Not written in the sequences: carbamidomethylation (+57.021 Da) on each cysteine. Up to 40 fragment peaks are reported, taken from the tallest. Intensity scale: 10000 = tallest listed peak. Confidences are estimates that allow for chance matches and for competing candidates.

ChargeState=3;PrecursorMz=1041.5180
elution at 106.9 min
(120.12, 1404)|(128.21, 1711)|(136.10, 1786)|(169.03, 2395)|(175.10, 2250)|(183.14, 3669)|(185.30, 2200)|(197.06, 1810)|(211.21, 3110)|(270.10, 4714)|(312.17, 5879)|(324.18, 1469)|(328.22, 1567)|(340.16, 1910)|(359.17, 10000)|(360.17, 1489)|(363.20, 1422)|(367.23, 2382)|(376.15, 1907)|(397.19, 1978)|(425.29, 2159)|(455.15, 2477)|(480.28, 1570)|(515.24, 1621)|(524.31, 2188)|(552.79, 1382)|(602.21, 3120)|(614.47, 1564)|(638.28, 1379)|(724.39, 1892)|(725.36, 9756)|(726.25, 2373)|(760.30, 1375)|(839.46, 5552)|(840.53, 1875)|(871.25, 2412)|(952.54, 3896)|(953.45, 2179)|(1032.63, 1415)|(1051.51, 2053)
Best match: (+42.01)-INPIEDM(+15.99)PYDENGTPVDIVLNPLGVPSR 40% or other 60%
Observed mass: 3121.532 Da
Peak labels:
  175.10 y1
  359.17 y3
  515.24 y5
  725.36 y7
  363.20 y7++
  839.46 y8
  952.54 y9
  1051.51 y10
  270.10 b2
  367.23 b3
  480.28 b4
  724.39 b6
  871.25 b7
  136.10 Y immonium
  360.17 y3 13C
  726.25 y7 13C
  840.53 y8 13C
  953.45 y9 13C

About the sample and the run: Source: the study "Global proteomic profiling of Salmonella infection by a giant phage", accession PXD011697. The sample was sourced from Salmonella phage SPN3US. Conditions of this sample: material: cells; medium: M9CA medium with glucose. Proteins were subjected to digestion with trypsin. The measurements were made on Orbitrap Fusion Lumos. Low-resolution MS/MS; allow 0.5 m/z on fragment masses.